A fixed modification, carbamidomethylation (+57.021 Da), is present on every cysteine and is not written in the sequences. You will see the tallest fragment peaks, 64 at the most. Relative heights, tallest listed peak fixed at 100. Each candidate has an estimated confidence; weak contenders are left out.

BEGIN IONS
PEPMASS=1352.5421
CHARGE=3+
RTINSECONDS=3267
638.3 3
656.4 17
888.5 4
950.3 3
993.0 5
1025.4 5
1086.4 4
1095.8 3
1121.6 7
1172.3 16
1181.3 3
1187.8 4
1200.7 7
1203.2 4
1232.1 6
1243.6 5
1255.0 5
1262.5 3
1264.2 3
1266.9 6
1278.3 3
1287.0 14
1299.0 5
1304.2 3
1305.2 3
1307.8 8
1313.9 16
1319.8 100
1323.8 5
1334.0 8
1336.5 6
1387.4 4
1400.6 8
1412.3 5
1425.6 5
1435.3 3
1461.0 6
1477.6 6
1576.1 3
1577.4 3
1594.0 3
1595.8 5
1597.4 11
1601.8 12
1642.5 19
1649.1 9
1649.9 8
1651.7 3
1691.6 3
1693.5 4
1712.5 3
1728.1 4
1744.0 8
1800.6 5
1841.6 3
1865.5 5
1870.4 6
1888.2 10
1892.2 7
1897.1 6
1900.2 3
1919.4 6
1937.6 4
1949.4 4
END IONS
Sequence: IDEPNTPYHNMIGDDEDAYS(ph)DS(ph)EGNEVMTPDILAK
Probability: 0.50
Could also be: IDEPNTPYHNMIGDDEDAYS(ph)DSEGNEVMT(ph)PDILAK (0.20); IDEPNTPYHNMIGDDEDAYSDS(ph)EGNEVMT(ph)PDILAK (0.15); IDEPNTPYHNMIGDDEDAY(ph)SDS(ph)EGNEVMTPDILAK (0.05)
The fragments leave the site open.
Peak labels under the best match: 656.4: y6; 888.5: y8; 1172.3: y20 2+; 1319.8: p-H3PO4 3+; 1323.8: y24-H3PO4 2+; 1425.6: b12; 1651.7: b29-H3PO4 2+

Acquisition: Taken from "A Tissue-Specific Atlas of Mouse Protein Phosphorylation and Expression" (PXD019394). Species: Mus musculus. Conditions of this sample: run type: fraction series; material: testis; extract: phosphopeptides, SCX-IMAC enrichment; fraction: 4. Protein digestion was performed with trypsin. Spectra were recorded on LTQ Orbitrap using CID fragmentation. The fragment scans are low resolution (about ±0.5 m/z).